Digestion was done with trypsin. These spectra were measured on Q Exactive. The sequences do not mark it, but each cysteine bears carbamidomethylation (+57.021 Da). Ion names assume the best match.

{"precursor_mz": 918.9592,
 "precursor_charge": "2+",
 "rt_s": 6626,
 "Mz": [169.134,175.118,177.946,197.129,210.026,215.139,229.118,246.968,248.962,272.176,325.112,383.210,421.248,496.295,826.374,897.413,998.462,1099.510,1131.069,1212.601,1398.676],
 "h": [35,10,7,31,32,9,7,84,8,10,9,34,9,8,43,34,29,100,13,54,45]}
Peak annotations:
mz,ion
175.118,y1+
826.374,y7+
897.413,y8+
998.462,y9+
1099.510,y10+
1212.601,y11+
421.248,b4-H2O+
215.139,a2+
169.134,int(PV-CO)
197.129,int(PV)
383.210,int(PVW)
496.295,int(LPVW)
Suggested sequence: ELPVWITTAGNTDTYR
Assignment confidence: 90%
Modified residues: none | Formula: C82H125N21O27 | Calculated mass: 1835.9054 Da | Intensity explained: 65% | Bond coverage: 6 of 15